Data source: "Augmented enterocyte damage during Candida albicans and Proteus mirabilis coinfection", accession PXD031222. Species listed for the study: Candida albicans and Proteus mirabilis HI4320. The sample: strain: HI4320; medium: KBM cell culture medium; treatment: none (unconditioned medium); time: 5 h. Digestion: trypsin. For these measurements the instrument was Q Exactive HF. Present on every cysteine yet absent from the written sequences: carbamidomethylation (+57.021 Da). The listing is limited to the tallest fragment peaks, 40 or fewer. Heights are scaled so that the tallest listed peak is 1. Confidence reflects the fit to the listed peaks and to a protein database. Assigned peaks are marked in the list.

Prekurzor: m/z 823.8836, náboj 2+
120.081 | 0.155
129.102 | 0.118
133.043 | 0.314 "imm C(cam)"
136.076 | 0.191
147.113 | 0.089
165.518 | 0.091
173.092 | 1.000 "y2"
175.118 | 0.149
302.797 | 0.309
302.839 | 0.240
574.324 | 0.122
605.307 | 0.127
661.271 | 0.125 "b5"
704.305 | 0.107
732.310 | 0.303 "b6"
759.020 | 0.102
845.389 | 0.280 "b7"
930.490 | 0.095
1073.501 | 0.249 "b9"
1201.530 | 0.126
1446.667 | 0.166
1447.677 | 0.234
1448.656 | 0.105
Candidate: RCSEQALIDGACIPG 90%
PTMs: only the fixed ones; Formula: C66H111N21O24S2; Monoisotopic mass: 1645.7552 Da; Precursor error: -1.6 ppm; Intensity explained: 47%; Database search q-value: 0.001; Protein: Lipoprotein (PMI1513, B4EXU6); Residues: 87-101; Precursor neutral mass: 1645.753 Da; Stretches of unproven order: R1-Q5, I8-D9, G10-I13, P14-G15